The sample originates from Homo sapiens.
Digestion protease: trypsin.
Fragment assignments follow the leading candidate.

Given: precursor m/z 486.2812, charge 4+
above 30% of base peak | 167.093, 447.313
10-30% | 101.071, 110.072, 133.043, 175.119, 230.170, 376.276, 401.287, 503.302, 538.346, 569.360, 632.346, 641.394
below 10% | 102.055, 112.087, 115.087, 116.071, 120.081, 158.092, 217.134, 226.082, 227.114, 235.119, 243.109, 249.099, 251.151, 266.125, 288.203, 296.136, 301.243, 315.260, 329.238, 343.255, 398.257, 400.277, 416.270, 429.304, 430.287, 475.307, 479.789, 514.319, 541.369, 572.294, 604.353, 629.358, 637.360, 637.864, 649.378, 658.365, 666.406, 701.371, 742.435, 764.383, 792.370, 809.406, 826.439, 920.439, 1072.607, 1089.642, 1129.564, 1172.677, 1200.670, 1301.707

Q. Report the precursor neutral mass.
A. The value is 1941.096 Da, the product of (m/z − 1.00728) and 4.

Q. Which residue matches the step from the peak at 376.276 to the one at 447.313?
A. With a residue mass of 71.037, alanine (A) matches the gap of 71.037.

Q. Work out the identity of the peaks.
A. y1 376.276; y2 447.313; y3 641.394; y4 742.435; b1 343.255; b2 430.287; b6^2+ 479.789; b7 1072.607; b8 1200.670; b9 1301.707; y2-H2O 429.304; b3-NH3 569.360; b4-NH3 666.406; a1 315.260; a8 1172.677; immonium Q 101.071; immonium H 110.072; immonium R-NH3 112.087; immonium F 120.081; intact tag 230.170

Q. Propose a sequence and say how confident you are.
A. (+229.16)-LSRPFQNQTH(+57.02)AK(+229.16)
How sure: 0.90
Competing matches: none found

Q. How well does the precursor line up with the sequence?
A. m/z (calc) = 486.2810; error = +0.3 ppm.